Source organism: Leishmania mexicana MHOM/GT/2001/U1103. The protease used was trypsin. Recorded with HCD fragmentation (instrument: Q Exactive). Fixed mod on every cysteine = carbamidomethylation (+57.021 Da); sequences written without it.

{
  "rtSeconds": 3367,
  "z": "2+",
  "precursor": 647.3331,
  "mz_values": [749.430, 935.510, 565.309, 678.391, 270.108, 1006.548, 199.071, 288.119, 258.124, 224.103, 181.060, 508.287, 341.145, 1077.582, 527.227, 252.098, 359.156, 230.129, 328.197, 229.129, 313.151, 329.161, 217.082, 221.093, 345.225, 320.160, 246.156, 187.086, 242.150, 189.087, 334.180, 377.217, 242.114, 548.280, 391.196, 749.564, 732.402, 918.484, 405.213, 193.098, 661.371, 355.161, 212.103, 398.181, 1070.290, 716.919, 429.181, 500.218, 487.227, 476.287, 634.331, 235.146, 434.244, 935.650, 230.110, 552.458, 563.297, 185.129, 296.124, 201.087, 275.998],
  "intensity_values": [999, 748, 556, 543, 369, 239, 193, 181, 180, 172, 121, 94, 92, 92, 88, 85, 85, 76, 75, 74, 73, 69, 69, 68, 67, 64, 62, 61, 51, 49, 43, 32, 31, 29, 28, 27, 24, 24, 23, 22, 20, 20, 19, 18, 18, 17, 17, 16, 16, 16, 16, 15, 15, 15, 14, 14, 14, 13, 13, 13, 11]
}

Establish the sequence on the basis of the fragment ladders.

The neutral mass is 1292.652 Da for the 2+ precursor at m/z 647.3331.

y ladder, starting at 19.018 for water plus a proton, read from the C-terminus:
y2 246.156: +227.138 = possibly A + R, or L/I + N, or Q + V (order not shown)
y3 345.225: +99.069 = V
y4 508.287: +163.062 = Y
y5 565.309: +57.022 = G
y6 678.391: +113.082 = L/I
y7 749.430: +71.039 = A
y8 935.510: +186.080 = W
y9 1006.548: +71.038 = A
y10 1077.582: +71.034 = A
From the final y ion to the full peptide (MH+): 216.08 = possibly D + T, or E + S (order not shown)

The b series goes from the N-terminus, and its starting value is a proton (1.007):
b2 217.082: +216.075 = possibly D + T, or E + S (order not shown)
b3 288.119: +71.037 = A
b4 359.156: +71.037 = A

These steps get as far as [gap 216.075]AAWALGYV[gap 227.138], leaving the gaps open. Each L may be isoleucine.

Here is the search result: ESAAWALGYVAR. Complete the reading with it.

216.075 = ES (calculated 216.075)
227.138 = AR (calculated 227.138)
Calculated mass 1292.651 Da; observed 1292.652 Da.

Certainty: almost certain
Assignments:
* 749.430 = y7+
* 935.510 = y8+
* 565.309 = y5+
* 678.391 = y6+
* 270.108 = b3-H2O+
* 1006.548 = y9+
* 199.071 = b2-H2O+
* 288.119 = b3+
* 258.124 = internal AW
* 508.287 = y4+
* 341.145 = b4-H2O+
* 1077.582 = y10+
* 527.227 = b5-H2O+
* 359.156 = b4+
* 230.129 = internal AW-CO
* 328.197 = y3-NH3+
* 229.129 = y2-NH3+
* 329.161 = internal AAW
* 217.082 = b2+
* 221.093 = internal GY
* 345.225 = y3+
* 320.160 = internal GYV
* 246.156 = y2+
* 242.150 = internal ALG
* 189.087 = a2+
* 548.280 = y5-NH3+
* 391.196 = internal GYVA
* 732.402 = y7-NH3+
* 918.484 = y8-NH3+
* 405.213 = internal ALGY
* 193.098 = internal GY-CO
* 661.371 = y6-NH3+
* 185.129 = internal AL